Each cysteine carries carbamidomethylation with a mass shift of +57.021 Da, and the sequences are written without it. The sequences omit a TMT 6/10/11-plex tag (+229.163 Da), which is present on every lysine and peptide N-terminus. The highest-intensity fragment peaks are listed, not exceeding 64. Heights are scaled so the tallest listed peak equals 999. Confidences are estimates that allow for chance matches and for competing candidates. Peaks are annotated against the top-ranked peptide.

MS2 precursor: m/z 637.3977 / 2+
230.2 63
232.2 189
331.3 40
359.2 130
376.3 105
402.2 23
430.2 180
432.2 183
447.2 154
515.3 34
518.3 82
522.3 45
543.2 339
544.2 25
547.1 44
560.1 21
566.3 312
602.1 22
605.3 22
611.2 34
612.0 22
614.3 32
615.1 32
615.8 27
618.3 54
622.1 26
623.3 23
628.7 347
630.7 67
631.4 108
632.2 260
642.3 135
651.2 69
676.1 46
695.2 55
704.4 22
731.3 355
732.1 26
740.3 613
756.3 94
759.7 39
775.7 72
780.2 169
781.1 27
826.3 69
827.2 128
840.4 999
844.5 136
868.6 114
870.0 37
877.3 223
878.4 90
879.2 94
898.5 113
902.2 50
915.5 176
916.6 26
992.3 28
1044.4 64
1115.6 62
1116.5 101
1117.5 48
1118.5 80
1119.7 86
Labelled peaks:
- 376.3: y(1) +K
- 447.2: y(2) +A
- 518.3: y(3) +A
- 632.2: y(4) +N
- 731.3: y(5) +V
- 844.5: y(6) +I
- 915.5: y(7) +A
- 359.2: b(1) +E
- 543.2: b(3) +AI
- 642.3: b(4) +V
- 756.3: b(5) +N
- 898.5: b(7) +AA
- 402.2: a(2)
- 515.3: a(3)
- 430.2: b(2) or y(2)-NH3
- 628.7: precursor-H2O^2
- 544.2: b(3) 13C
- 732.1: y(5) 13C
- 916.6: y(7) 13C
Rank 1: EAIVNAAK (99%)
Modifications: only the fixed ones
Chemical formula: C51[13C]8H102N12[15N]2O16
Calculated monoisotopic mass: 1272.7807 Da
Error: +0.1 ppm
From protein: Copine-5 (Cpne5, Q8JZW4)
Taxon: Mus musculus
Measured neutral mass: 1272.781 Da

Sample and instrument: Source species: Mus musculus. Enzyme used for proteolysis: trypsin. Fragmentation: CID. Fragments were measured at unit resolution, so match them within 0.5 m/z.